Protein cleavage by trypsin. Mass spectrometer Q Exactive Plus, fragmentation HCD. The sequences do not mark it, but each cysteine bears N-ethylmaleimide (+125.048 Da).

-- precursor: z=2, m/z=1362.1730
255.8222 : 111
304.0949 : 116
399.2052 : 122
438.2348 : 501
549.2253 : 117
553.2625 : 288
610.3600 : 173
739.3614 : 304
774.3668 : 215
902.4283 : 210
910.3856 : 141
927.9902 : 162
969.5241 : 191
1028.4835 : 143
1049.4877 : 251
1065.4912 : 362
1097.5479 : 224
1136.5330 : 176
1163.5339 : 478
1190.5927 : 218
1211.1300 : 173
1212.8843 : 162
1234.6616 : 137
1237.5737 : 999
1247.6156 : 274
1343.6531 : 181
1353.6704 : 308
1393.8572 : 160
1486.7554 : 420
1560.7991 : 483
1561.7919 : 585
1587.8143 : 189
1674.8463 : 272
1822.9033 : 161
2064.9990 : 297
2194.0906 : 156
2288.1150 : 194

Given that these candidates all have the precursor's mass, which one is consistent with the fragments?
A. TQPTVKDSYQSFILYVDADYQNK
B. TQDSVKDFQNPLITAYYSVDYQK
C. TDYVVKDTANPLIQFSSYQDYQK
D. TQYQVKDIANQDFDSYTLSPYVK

Selected: B, TQDSVKDFQNPLITAYYSVDYQK.

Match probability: 99%
Annotation:
y3	438.2348
y4	553.2625
y6	739.3614
y7	902.4283
y8	1065.4912
y9	1136.5330
y10	1237.5737
y13	1560.7991
y14	1674.8463
y17	2064.9990
y21(2+)	1247.6156
b7	774.3668
b9	1049.4877
b10	1163.5339
b13	1486.7554
b14	1587.8143
p-17(2+)	1353.6704
y13 M+1	1561.7919